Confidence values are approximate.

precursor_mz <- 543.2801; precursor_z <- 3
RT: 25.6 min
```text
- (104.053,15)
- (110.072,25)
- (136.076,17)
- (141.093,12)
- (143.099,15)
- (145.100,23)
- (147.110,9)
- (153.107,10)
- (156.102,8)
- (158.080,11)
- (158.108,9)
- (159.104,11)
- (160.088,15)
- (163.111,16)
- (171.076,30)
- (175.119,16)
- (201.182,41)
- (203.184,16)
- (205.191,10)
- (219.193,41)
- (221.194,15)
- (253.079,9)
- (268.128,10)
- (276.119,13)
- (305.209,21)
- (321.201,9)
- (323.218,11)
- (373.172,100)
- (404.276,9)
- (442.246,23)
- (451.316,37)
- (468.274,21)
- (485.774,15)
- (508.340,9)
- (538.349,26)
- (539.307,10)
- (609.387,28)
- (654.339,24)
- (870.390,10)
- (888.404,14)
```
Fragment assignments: 451.32 = y1, 538.35 = y2, 609.39 = y3, 468.27 = b1, 539.31 = b2, 654.34 = b3, 888.40 = b5, 870.39 = b5-H2O, 104.05 = imm(M), 136.08 = imm(Y), 305.21 = whole tag
Best hit: [iTRAQ8plex]-YADM[Oxidation]SMASK[iTRAQ8plex] (98%)
Mods: an iTRAQ 8-plex tag on the N-terminus, oxidation on M4 and an iTRAQ 8-plex tag on K9
Elemental formula: C55[13C]14H114N16[15N]2O22S2
Calculated monoisotopic mass: 1626.8207 Da
Cleavages seen: 7 of 8
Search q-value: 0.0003
Source protein: Oligomycin sensitivity conferral protein (C7M84_001091, A0A3R7QVW0)
Residues: 182-190
Species: Penaeus vannamei
Neutral mass: 1626.818 Da

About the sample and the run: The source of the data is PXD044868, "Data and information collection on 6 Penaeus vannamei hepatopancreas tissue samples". The sample derives from Penaeus vannamei. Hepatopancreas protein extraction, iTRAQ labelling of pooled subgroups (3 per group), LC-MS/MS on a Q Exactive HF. Sample conditions: material: hepatopancreas; treatment: white spot syndrome virus infection; time: 12 h post infection. Cleavage enzyme: trypsin. Spectra from Q Exactive HF.